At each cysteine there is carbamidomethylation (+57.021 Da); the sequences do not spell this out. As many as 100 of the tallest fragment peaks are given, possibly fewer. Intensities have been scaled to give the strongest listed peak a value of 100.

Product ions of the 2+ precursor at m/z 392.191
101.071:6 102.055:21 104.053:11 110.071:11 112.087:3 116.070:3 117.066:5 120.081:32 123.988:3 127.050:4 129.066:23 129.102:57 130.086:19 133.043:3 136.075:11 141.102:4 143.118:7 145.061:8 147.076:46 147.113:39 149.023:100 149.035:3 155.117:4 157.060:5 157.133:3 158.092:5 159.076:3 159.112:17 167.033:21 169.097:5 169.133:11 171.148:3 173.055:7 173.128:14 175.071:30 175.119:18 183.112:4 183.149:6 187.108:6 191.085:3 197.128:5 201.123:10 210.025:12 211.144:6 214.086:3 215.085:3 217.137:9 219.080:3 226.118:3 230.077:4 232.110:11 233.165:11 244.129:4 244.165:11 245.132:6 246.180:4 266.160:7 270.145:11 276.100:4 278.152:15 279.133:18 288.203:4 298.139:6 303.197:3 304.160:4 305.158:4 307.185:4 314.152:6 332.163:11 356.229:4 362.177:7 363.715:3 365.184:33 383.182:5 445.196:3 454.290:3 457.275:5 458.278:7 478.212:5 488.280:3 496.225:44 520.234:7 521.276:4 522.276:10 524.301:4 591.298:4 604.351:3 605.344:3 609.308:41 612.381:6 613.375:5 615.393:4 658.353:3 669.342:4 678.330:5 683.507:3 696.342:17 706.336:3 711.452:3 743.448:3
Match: SSLMSMK - 0.99
Modified residues: none
Formula: C31H58N8O11S2
Calculated mass: 782.3666 Da
Matched intensity: 39%
Bonds covered: 6 of 6
Source protein: Cellulose synthase (AXG93_702s1210, A0A176W919)
Residues: 739-745
Precursor neutral mass: 782.367 Da
Order taken from the database: none
Marked peaks: y1-H2O (129.102) | a2 (147.076) | y4 (496.225) | y5 (609.308) | y1 (147.113) | y3 (365.184) | b2 (175.071) | y1-NH3 (130.086) | y6 (696.342) | y2 (278.152) | int(SLM) (332.163) | b3-H2O (270.145) | imm M (104.053) | int(SLM-H2O) (314.152) | p-H2O 2+ (383.182) | b2-H2O (157.060) | y6-H2O (678.330) | y4-H2O (478.212) | y5 2+ (305.158) | y5-H2O (591.298)

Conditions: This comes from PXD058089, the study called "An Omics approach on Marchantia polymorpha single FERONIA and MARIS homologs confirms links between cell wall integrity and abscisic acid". The sample under study is from Marchantia polymorpha. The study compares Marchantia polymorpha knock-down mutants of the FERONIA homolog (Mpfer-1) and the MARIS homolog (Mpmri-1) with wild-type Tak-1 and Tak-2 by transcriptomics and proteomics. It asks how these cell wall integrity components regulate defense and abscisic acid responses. Sample conditions: run type: fraction series; material: thallus with rhizoids; pooled conditions: Tak-1, Tak-2, Mpfer-1, Mpmri-1; extract: strong cation exchange fractionation; fraction: SCX fraction 7. Digestion: trypsin. Acquisition: HCD on Q Exactive Plus.